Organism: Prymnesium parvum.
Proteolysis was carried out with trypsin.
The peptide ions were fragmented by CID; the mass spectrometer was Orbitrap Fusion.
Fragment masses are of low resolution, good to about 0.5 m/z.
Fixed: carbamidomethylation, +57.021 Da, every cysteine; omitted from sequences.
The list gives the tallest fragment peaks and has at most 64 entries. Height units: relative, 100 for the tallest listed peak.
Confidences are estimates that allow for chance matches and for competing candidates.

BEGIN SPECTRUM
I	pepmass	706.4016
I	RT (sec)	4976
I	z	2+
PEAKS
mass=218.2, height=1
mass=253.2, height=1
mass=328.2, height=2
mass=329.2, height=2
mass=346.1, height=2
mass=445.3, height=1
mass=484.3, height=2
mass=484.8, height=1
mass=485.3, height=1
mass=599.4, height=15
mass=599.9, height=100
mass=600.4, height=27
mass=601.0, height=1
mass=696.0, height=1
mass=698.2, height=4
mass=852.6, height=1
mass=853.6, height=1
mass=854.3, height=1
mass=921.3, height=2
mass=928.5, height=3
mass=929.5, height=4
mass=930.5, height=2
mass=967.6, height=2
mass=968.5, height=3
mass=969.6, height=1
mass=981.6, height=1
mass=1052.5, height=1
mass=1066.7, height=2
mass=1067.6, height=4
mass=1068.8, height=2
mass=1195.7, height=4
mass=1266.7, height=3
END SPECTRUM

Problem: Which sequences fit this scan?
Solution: VDLRPSWLVQAK
Probability: 0.99

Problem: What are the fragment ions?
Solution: 599.4: y10++ | 1067.6: y9-NH3+ | 928.5: y8+ | 329.2: y3-NH3+ | 967.6: b8+ | 218.2: y2+ | 445.3: y4+

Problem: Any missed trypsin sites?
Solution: No missed cleavages.

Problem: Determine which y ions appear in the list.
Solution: y2, y4, y8 and y10.